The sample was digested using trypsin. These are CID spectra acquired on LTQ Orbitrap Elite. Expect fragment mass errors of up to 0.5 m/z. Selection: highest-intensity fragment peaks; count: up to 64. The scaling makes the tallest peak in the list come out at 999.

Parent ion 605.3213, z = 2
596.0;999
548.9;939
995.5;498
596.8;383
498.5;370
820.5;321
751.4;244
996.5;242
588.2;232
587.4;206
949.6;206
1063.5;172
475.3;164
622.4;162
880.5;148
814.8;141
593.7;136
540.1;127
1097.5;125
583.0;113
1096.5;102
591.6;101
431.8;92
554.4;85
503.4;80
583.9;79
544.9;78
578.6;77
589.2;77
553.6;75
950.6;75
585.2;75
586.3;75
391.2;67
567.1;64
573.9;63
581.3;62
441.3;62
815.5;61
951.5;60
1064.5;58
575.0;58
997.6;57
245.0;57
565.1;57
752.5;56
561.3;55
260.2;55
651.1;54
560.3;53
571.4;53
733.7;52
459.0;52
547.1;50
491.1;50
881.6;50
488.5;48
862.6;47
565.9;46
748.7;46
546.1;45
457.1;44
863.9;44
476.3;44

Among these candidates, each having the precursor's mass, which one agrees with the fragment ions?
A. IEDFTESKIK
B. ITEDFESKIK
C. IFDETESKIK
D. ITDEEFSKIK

D; ITDEEFSKIK. b and y ions matched: 6 for A, 10 for B, 7 for C and 13 for D.

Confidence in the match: almost certain, 99%
Peak assignments:
y2 +IK	260.2
y4 +SK	475.3
y5 +F	622.4
y6 +E	751.4
y7 +E	880.5
y8 +D	995.5
y8++	498.5
y9 +T	1096.5
y9++	548.9
b5	588.2
b9	1063.5
y7-H2O++	431.8
parent-H2O++	596.0
y4 isotope	476.3
b5 isotope	589.2
y6 isotope	752.5
y7 isotope	881.6
y8 isotope	996.5
b9 isotope	1064.5